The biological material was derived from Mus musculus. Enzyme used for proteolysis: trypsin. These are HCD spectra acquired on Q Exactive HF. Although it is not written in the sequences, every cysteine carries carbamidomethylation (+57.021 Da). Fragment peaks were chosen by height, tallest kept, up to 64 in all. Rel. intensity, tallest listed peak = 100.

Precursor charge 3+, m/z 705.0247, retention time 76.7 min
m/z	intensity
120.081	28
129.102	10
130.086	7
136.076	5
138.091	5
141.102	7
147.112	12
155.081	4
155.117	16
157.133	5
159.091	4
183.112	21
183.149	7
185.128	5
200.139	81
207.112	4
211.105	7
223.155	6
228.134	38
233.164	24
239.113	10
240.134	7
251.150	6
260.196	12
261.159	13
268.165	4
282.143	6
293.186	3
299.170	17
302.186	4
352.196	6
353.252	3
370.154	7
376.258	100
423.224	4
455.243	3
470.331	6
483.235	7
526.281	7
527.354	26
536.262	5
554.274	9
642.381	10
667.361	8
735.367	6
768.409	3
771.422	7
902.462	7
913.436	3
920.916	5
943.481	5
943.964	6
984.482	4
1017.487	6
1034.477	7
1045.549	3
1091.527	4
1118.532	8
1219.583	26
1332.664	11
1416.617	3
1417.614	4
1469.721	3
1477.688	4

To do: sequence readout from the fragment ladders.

A neutral mass of 2112.052 Da follows from the precursor at m/z 705.0247 with charge 3+.

The y-ion series, read from the C-terminus, with a start of 19.018 (water plus a proton):
y1 147.112: +128.094 = K
y2 260.196: +113.084 = L/I
y4 470.331: +210.135 = tentatively L/I + P, order unknown
y5 527.354: +57.023 = G
y6 642.381: +115.027 = D
y7 771.422: +129.041 = E
y8 902.462: +131.040 = M
y9 1017.487: +115.025 = D
y10 1118.532: +101.045 = T
y11 1219.583: +101.051 = T
y12 1332.664: +113.081 = L/I
y13 1469.721: +137.057 = H
Subtract the last y ion from the whole peptide (MH+): 643.34 = residues left unassigned

Beginning at a proton (1.007), read the b ions from the N-terminus:
b2 228.134: +227.127 = tentatively A + R, or L/I + N, or Q + V, order unknown
b3 299.170: +71.036 = A

The complement of y 1469.721 lies 345.18 from b 299.170: residues left unassigned

From these steps alone: {227.127}A{345.18}HLTTDMEDG{210.135}LK. Leu and Ile weigh the same, so both are written L.

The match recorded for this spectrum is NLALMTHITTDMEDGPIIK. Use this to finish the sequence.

227.127 Da is NL, whose residues add up to 227.127.
345.18 Da is LMT, whose residues add up to 345.172.
210.135 Da is PI, whose residues add up to 210.137.
Calculated mass 2112.060 Da; observed 2112.052 Da.

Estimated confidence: high
Identified fragments: a2 at 200.139 | b2 at 228.134 | y5 at 527.354 | y11 at 1219.583 | b3 at 299.170 | y2 at 260.196 | y1 at 147.112 | y12 at 1332.664 | y1-H2O at 129.102 | internal-TH at 239.113 | y6 at 642.381 | y10 at 1118.532 | internal-MTH at 370.154 | y8 at 902.462 | b2-NH3 at 211.105 | y1-NH3 at 130.086 | internal-LMTH at 483.235 | y7 at 771.422 | internal-HI-CO at 223.155 | y4 at 470.331 | y13 2+ at 735.367 | y9 at 1017.487 | internal-HI at 251.150 | internal-THI at 352.196 | b3-NH3 at 282.143 | internal-LA at 185.128 | internal-LA-CO at 157.133 | internal-GP at 155.081 | internal-GPI at 268.165 | y13 at 1469.721